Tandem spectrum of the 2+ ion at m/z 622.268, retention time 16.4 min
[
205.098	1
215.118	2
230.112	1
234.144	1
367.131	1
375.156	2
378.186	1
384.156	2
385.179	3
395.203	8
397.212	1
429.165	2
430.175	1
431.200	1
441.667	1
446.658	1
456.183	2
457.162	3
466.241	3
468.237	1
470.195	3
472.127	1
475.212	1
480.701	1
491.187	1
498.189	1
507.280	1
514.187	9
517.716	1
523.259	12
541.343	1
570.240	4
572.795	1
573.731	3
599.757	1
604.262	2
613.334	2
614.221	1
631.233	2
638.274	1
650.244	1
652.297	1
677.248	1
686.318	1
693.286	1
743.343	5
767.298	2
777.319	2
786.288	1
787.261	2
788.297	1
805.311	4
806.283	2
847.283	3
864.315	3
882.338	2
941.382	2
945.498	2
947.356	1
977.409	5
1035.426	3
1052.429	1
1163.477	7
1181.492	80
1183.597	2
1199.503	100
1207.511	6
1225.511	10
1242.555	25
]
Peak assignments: 395.203 is y3, 441.667 is y8^2, 466.241 is y4, 523.259 is y5, 686.318 is y6, 743.343 is y7, 864.315 is y8-H2O, 882.338 is y8, 977.409 is y9-H2O
What it could be:
* FTLDGYGAYGR with an aluminium ion in place of three protons (+23.958 Da); the site is not settled, 40%
Observed mass: 1242.521 Da

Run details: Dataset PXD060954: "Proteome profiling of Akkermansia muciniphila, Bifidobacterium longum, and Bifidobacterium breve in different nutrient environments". Source species: Akkermansia muciniphila ATCC BAA-835. Sample conditions: strain: ATCC BAA-835; treatment: monoculture; medium: BHI base medium; material: cell pellet; time: 24 h. Proteolysis: trypsin. Instrument used: timsTOF Pro.